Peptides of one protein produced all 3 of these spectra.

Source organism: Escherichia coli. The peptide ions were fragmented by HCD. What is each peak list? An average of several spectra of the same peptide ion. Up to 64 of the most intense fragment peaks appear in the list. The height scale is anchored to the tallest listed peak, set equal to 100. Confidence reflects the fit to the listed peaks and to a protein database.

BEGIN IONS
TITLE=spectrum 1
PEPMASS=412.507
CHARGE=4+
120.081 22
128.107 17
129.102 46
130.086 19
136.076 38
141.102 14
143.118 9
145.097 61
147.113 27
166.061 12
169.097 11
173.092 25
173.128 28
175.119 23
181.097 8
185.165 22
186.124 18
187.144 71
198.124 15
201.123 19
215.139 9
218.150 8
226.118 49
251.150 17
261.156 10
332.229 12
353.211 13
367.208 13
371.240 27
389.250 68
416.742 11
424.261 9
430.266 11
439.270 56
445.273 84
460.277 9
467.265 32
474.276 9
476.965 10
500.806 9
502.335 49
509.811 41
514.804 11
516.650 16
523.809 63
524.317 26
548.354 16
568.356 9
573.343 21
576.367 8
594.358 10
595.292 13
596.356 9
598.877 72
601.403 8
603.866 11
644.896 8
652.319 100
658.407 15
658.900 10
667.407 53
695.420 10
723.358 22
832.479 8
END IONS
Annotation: 332.229 is y3 | 389.250 is y4 | 502.335 is y5 | 601.403 is y6 | 548.354 is y11++ | 598.877 is y12++ | 667.407 is y13++ | 445.273 is y13+++ | 516.650 is y15+++ | 201.123 is b2 | 467.265 is b9++ | 523.809 is b10++ | 573.343 is b11++ | 439.270 is b13+++ | 186.124 is y2-H2O | 371.240 is y4-H2O | 514.804 is b10-H2O++ | 173.128 is a2 | 145.097 is internal TA-CO | 173.092 is internal TA | 187.144 is internal TI-CO | 215.139 is internal TI | 251.150 is internal IH | 424.261 is internal RPGI | 524.317 is b10++ isotope
Interpretation: VTIHTARPGIVIGKKG
Assignment confidence: near certain

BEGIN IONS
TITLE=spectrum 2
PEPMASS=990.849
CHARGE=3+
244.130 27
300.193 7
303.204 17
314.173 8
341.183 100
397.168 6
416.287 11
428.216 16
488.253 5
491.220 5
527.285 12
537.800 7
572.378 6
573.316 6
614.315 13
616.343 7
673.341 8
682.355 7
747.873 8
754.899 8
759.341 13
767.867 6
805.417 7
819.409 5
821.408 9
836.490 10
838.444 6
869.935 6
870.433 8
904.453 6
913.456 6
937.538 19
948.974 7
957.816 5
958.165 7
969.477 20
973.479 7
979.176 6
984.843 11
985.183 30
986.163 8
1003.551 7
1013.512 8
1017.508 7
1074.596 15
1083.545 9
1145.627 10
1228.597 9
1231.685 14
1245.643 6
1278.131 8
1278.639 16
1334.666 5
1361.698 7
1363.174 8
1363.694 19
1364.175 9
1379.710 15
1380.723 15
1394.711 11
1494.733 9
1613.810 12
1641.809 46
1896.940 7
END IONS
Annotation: 303.204 is y3 | 416.287 is y4 | 572.378 is y6 | 836.490 is y8 | 937.538 is y9 | 1074.596 is y10 | 537.800 is y10++ | 1145.627 is y11 | 573.316 is y11++ | 1361.698 is y13 | 870.433 is y16++ | 957.816 is y26+++ | 1003.551 is b9 | 1231.685 is b11 | 616.343 is b11++ | 1394.711 is b12 | 754.899 is b13++ | 805.417 is b14++ | 913.456 is b16++ | 1896.940 is b17 | 948.974 is b17++ | 1017.508 is b18++ | 1228.597 is b22++ | 1278.131 is b23++ | 1334.666 is b24++ | 1363.174 is b25++ | 904.453 is b16-H2O++ | 984.843 is precursor-H2O+++ | 985.183 is precursor-NH3+++ | 958.165 is y26+++ isotope | 1278.639 is b23++ isotope | 1363.694 is b25++ isotope | 1364.175 is b25++ 2nd isotope
Interpretation: VPLHTLRADIDYNTSEAHTTYGVIGVK
Assignment confidence: near certain

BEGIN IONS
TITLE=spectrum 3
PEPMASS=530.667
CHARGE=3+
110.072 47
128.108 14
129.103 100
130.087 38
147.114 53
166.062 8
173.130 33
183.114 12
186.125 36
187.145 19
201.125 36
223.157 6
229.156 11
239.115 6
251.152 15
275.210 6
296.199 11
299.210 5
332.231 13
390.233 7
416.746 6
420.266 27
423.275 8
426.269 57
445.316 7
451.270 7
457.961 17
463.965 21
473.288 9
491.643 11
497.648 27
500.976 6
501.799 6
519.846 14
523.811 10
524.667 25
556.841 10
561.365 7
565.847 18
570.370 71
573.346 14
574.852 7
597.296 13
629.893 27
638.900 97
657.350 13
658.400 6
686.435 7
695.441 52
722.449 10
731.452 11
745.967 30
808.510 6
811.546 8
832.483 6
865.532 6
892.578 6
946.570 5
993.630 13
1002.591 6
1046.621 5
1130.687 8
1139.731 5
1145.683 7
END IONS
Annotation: 147.114 is y1 | 275.210 is y2 | 332.231 is y3 | 445.316 is y4 | 811.546 is y8 | 519.846 is y10++ | 1139.731 is y11 | 570.370 is y11++ | 638.900 is y12++ | 426.269 is y12+++ | 695.441 is y13++ | 463.965 is y13+++ | 745.967 is y14++ | 497.648 is y14+++ | 201.125 is b2 | 451.270 is b4 | 390.233 is b7++ | 1046.621 is b10 | 523.811 is b10++ | 1145.683 is b11 | 573.346 is b11++ | 629.893 is b12++ | 658.400 is b13++ | 722.449 is b14++ | 129.103 is y1-H2O | 130.087 is y1-NH3 | 561.365 is y11-H2O++ | 686.435 is y13-H2O++ | 183.114 is b2-H2O | 296.199 is b3-H2O | 173.130 is a2 | 423.275 is a4 | 524.667 is precursor-H2O+++ | 186.125 is internal GK | 223.157 is internal IH-CO | 239.115 is internal HT | 251.152 is internal IH | 299.210 is internal IGK | 110.072 is imm(H)
Interpretation: VTIHTARPGIVIGKK
Assignment confidence: near certain

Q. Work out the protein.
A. Small ribosomal subunit protein uS3 (rpsC, P0A7V3).

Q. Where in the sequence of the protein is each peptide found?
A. VTIHTARPGIVIGKK (66-80), VTIHTARPGIVIGKKG (66-81), VPLHTLRADIDYNTSEAHTTYGVIGVK (173-199).

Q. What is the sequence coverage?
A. 18% of the sequence (43 out of 233 residues).